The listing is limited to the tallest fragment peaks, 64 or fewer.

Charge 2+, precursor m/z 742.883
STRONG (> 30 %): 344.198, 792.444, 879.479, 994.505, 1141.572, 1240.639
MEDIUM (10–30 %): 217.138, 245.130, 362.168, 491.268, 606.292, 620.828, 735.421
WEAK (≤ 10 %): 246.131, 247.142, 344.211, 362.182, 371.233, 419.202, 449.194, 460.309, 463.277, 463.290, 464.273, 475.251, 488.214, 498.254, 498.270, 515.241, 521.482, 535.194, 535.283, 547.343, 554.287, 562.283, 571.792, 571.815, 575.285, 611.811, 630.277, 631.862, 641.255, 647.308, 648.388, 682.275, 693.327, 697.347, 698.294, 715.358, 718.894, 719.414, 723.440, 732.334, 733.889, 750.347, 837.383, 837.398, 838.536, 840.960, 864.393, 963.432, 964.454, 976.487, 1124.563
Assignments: y4 460.309; y5 +S 547.343; y6 +T 648.388; y7 +S 735.421; y8 +G 792.444; y9 +S 879.479; y10 +D 994.505; y11 +F 1141.572; y12 +V 1240.639; y12^2 620.828; b2 +MI 245.130; b3 +V 344.198; b4 +F 491.268; b5 +D 606.292; b6 +S 693.327; b7 +G 750.347; b8 +S 837.383; y10-H2O 976.487; y11-H2O^2 562.283; y12-H2O^2 611.811; b7-H2O 732.334; a2 217.138; precursor-H2O^2 733.889; VF internal 247.142; VFD internal 362.168; IVFD internal 475.251
Call: MIVFDSGSTSLSLK
How sure: 0.99
PTMs: none
Calculated mass: 1483.7592 Da
Intensity explained: 86%
Bonds covered: 9 of 13
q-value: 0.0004
Protein's organism: Pichia kluyveri
Residues the ladder does not order: M1-I2, L11-K14

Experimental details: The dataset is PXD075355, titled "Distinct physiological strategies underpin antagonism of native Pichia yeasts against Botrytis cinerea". Species in the dataset: Pichia kudriavzevii and Pichia kluyveri. Sample details: material: cells from culture; treatment: mono-culture. The enzyme used for digestion was trypsin. Mass spectrometer: timsTOF Pro.